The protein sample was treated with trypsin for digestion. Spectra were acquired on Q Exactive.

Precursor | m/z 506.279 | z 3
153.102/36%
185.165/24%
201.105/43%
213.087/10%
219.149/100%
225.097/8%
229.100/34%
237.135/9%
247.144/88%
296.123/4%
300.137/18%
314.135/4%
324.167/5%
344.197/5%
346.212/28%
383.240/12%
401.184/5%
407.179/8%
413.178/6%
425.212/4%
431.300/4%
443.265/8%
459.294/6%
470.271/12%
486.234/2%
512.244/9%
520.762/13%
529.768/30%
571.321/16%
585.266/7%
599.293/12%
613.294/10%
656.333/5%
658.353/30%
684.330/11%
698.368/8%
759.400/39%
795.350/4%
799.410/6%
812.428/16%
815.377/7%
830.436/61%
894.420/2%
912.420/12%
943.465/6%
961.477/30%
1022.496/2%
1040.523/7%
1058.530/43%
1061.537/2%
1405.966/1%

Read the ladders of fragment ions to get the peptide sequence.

The precursor's neutral mass is 1515.815 Da, given m/z 506.279 and charge 3+.

y ladder, read from the C-terminal end, beginning with water plus a proton (19.018):
y 383.240: +364.222 = a stretch of undetermined residues
y 470.271: +87.031 = S
y 571.321: +101.050 = T
y 658.353: +87.032 = S
y 759.400: +101.047 = T
y 830.436: +71.036 = A
y 961.477: +131.041 = M
y 1058.530: +97.053 = P
Gap between the last y ion and the whole peptide (MH+): 458.29 = a stretch of undetermined residues

Reading from the N-terminal end, the b series starts at a proton (1.007):
b2 247.144: +246.137 = a gap that may be F + V (this step gives no order)
b3 346.212: +99.068 = V
b4 459.294: +113.082 = L/I

Putting the steps together: [gap 246.137]VLPMATSTS[gap 364.222]. This is not a full sequence. Each L may be isoleucine.

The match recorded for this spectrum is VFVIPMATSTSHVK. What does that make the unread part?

246.137 Da is VF, whose residues add up to 246.137.
364.222 Da is HVK, whose residues add up to 364.222.
Whole peptide: calculated 1515.812 Da, measured 1515.815.

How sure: 0.99
Assigned peaks:
int PM-CO: 201.11
a2: 219.15
int SH: 225.10
int PM: 229.10
int HV: 237.14
b2: 247.14
int PMA: 300.14
int SHV: 324.17
b3: 346.21
y3: 383.24
int PMAT: 401.18
int STSH: 413.18
int TSHV: 425.21
a4: 431.30
b4: 459.29
y4: 470.27
y10-H2O++: 520.76
y10++: 529.77
y5: 571.32
y6: 658.35
y7: 759.40
y8-H2O: 812.43
y8: 830.44
y9-H2O: 943.47
y9: 961.48
y10-H2O: 1040.52
y10: 1058.53